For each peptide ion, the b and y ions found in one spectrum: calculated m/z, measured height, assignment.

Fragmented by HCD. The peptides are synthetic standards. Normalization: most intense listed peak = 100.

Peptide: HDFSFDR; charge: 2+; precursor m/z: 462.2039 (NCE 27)
175.119 38 y1
253.093 87 b2
290.146 2 y2
400.162 7 b3
437.214 4 y3
487.194 3 b4
524.246 19 y4
634.262 2 b5
671.315 87 y5
749.289 12 b6
786.342 100 y6

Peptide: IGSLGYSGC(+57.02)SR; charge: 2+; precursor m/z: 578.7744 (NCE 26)
171.113 12 b2
175.119 3 y1
258.145 26 b3
262.151 2 y2
365.153 2 y6++
371.229 5 b4
393.664 1 y7++
422.182 2 y3
428.250 3 b5
450.206 5 y8++
479.203 20 y4
493.722 8 y9++
522.232 5 y10++
566.235 42 y5
591.314 3 b6
678.346 1 b7
729.298 30 y6
786.320 100 y7
899.404 13 y8
986.436 11 y9
1043.458 25 y10

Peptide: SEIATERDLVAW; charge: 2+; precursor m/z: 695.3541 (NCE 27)
205.097 85 y1
217.082 38 b2
276.134 100 y2
330.166 18 b3
375.203 4 y3
401.203 6 b4
451.714 4 b8++
488.287 1 y4
502.251 1 b5
508.256 9 b9++
557.791 5 b10++
587.317 1 y10++
593.309 2 b11++
631.293 1 b6
759.415 4 y6
787.394 2 b7
888.457 7 y7
902.421 9 b8
989.505 19 y8
1015.505 29 b9
1060.542 27 y9
1114.574 78 b10
1173.626 10 y10
1185.611 56 b11

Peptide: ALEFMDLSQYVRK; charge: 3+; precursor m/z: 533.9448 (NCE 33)
147.113 15 y1
152.111 1 y2++
185.128 91 b2
283.176 1 y4++
303.214 25 y2
314.171 11 b3
390.722 12 y6++
402.282 15 y3
447.264 23 y7++
504.777 38 y8++
565.346 38 y4
570.298 63 y9++
643.832 72 y10++
693.404 35 y5
708.353 71 y11++
727.361 1 b12++
764.895 6 y12++
780.436 100 y6
893.520 41 y7
1008.547 65 y8
1139.588 29 y9
1286.656 2 y10

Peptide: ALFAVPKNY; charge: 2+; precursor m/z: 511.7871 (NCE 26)
182.081 4 y1
185.128 26 b2
296.124 3 y2
310.674 3 y5++
332.197 20 b3
403.234 19 b4
419.727 21 y7++
424.219 3 y3
476.269 2 y8++
502.302 8 b5
521.272 100 y4
620.340 30 y5
691.377 31 y6
838.446 41 y7
841.493 4 b8

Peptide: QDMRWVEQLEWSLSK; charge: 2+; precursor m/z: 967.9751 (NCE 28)
147.113 7 y1
234.145 27 y2
347.229 7 y3
434.261 14 y4
537.245 6 b8++
620.340 19 y5
751.348 9 b11++
846.432 100 y13++
903.946 7 y14++
945.425 13 b7
1073.483 6 b8
1119.568 6 y9
1186.567 6 b9
1315.610 23 b10
1501.689 6 b11
1588.721 10 b12
1701.805 10 b13
1788.837 6 b14

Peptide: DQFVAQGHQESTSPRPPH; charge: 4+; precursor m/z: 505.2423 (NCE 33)
156.077 100 y1
244.093 62 b2
302.172 6 y5++
345.688 3 y6++
350.182 10 y3
379.188 3 y10+++
391.161 10 b3
396.212 2 y7++
424.874 5 y11+++
439.728 4 y8++
443.881 12 y12+++
486.568 8 y13+++
490.230 3 b4
504.249 6 y9++
510.247 48 y14+++
543.269 20 y15+++
568.278 5 y10++
592.292 9 y16+++
603.336 23 y5
636.808 9 y11++
665.318 18 y12++
690.368 8 y6
729.348 8 y13++
764.866 33 y14++
791.416 4 y7
814.400 4 y15++
878.448 6 y8
1007.490 4 y9
1135.549 3 y10